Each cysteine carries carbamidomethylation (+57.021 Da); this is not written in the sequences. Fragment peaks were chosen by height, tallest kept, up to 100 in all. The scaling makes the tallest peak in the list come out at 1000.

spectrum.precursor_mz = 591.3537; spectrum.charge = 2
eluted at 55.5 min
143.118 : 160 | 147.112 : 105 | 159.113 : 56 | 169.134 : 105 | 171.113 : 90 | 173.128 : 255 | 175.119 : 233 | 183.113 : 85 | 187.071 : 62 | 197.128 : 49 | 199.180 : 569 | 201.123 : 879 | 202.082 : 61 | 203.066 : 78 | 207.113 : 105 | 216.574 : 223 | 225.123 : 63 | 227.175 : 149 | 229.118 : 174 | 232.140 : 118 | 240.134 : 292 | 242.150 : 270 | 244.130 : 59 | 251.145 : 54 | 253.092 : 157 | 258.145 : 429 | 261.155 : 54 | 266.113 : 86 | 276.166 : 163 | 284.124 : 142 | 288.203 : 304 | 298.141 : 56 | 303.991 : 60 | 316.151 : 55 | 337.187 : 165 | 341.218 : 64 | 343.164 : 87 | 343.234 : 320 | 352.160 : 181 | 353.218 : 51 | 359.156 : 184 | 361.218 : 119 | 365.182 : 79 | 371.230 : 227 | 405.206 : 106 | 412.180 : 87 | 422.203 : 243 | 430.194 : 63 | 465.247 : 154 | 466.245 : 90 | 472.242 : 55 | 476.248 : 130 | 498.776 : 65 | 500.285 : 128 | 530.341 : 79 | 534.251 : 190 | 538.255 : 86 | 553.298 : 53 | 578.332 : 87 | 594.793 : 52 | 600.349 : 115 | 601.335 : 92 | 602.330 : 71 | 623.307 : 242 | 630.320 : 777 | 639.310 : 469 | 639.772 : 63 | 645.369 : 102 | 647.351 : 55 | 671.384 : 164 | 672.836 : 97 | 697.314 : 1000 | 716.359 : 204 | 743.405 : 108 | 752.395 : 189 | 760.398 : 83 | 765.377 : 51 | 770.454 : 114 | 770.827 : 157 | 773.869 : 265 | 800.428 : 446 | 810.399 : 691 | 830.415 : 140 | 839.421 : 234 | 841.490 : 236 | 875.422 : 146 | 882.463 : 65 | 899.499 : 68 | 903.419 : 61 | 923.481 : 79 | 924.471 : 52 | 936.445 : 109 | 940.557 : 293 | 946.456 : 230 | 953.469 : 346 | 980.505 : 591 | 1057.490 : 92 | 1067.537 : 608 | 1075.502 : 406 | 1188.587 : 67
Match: LQVAVAPNTLR 0.90
Mods: none
Molecular formula: C52H92N16O15
Calculated monoisotopic mass: 1180.6928 Da
Intensity explained: 10%
Backbone bonds with an ion: 7 of 10
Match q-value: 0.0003
Source protein: Sialoadhesin (SIGLEC1, E1BGL8)
Assignments:
175.119,y1
288.203,y2
600.349,y5
671.384,y6
770.454,y7
841.490,y8
940.557,y9
242.150,b2
341.218,b3
225.123,b2-NH3
Probable second peptide in the scan: ISGLIYEETR, 2+, precursor 590.81. Ions: b2 201.123, b3 258.145, y2 276.166, b4 371.230, y3 405.206, y4 534.251, y5 697.314, y6 810.399, y7 923.481, y8 980.505, y9 1067.537

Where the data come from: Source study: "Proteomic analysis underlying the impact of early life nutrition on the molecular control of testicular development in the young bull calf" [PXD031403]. The specimen is from Bos taurus. The sample: material: testes parenchyma. The protease used was trypsin. Note that the data were acquired on Q Exactive with HCD fragmentation.